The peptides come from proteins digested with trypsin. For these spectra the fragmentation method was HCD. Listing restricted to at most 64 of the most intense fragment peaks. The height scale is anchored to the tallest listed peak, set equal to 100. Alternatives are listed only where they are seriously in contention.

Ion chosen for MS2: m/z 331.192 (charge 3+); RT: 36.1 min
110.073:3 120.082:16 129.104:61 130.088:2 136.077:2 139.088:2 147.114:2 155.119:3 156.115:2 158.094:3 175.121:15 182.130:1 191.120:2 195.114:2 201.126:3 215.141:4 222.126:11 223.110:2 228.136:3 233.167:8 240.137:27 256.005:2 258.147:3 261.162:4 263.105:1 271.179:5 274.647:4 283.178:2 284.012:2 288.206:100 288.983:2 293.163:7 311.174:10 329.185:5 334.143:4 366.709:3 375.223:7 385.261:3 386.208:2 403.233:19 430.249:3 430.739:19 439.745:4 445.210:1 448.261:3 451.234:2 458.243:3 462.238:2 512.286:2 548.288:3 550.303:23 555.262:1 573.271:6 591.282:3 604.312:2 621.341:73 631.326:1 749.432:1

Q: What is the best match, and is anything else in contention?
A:
* ELKAFN[+0.9840]IR 99%

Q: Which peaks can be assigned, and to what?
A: 120.082 (imm(F)); 158.094 (y1-NH3+); 175.121 (y1+); 215.141 (a2+); 263.105 (FN[+0.9840] internal); 271.179 (y2-NH3+); 288.206 (y2+); 311.174 (y5++); 334.143 (AFN[+0.9840] internal); 366.709 (y6-NH3++); 375.223 (y6++); 386.208 (y3-NH3+); 403.233 (y3+); 462.238 (KAFN[+0.9840] internal); 550.303 (y4+); 604.312 (y5-NH3+); 621.341 (y5+); 749.432 (y6+)

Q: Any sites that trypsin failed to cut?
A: The enzyme failed to cut after K3, giving a count of 1.